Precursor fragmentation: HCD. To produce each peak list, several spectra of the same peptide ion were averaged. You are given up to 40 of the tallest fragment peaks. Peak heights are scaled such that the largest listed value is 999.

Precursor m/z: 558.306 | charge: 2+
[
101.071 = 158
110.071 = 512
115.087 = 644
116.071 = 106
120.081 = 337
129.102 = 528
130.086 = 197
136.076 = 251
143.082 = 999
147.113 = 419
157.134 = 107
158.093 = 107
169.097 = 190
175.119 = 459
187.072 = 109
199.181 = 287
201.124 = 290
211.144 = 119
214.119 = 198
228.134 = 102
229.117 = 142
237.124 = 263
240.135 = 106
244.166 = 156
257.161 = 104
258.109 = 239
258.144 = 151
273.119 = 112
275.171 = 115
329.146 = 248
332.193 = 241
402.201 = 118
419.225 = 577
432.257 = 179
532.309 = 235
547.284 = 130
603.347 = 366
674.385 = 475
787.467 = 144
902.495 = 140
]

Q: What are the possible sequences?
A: AAADLAAISGQK, 99%

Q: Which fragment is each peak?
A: b2 143.082 | a2 115.087 | y4 419.225 | y1-H2O 129.102 | y7 674.385 | y1 147.113 | y6 603.347 | int IS 201.124 | b4 329.146 | y3 332.193 | int AAD 258.109 | y5 532.309 | b3 214.119 | y1-NH3 130.086 | imm. Q 101.071 | y2-NH3 258.144 | y8 787.467 | int DL 229.117 | y9 902.495 | y4-NH3 402.201 | y2 275.171 | int SGQ 273.119 | int AD 187.072 | y2-H2O 257.161

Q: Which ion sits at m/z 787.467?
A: What appears at m/z 787.467 is y8, namely the last 8 residues (LAAISGQK), charge 1+.

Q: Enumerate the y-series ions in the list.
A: y1, y2, y3, y4, y5, y6, y7, y8 and y9.